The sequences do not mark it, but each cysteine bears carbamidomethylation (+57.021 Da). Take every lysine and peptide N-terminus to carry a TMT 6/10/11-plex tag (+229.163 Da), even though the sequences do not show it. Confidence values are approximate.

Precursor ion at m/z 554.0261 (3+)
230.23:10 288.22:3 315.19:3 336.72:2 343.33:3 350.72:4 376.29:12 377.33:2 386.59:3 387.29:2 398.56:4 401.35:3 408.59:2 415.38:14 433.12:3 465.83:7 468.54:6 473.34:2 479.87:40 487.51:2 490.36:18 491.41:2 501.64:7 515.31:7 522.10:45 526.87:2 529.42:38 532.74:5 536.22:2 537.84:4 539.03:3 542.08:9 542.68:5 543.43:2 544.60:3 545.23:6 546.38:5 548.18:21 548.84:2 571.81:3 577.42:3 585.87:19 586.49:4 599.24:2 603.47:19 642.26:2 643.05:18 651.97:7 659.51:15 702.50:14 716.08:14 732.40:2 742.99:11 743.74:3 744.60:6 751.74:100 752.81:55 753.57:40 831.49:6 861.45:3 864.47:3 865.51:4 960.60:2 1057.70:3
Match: LKEEVINK
Confidence: 99%
Calculated mass: 1659.0539 Da
Intensity explained: 37%
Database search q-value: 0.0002
Species: Homo sapiens
Assigned peaks: 376.29 is y(1) | 490.36 is y(2) | 603.47 is y(3) | 702.50 is y(4) | 831.49 is y(5) | 960.60 is y(6) | 659.51 is y(7)++ | 343.33 is b(1) | 415.38 is b(3)++ | 479.87 is b(4)++ | 1057.70 is b(5) | 529.42 is b(5)++ | 585.87 is b(6)++ | 643.05 is b(7)++ | 473.34 is y(2)-NH3 | 548.18 is precursor-H2O+++ | 377.33 is y(1) isotope | 491.41 is y(2) isotope

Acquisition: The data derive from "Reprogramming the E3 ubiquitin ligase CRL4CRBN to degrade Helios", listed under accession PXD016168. The sample was prepared from Homo sapiens. Digestion of the proteins employed trypsin. Run on Orbitrap Fusion Lumos, fragmented with CID. Fragment tolerance: 0.5 m/z.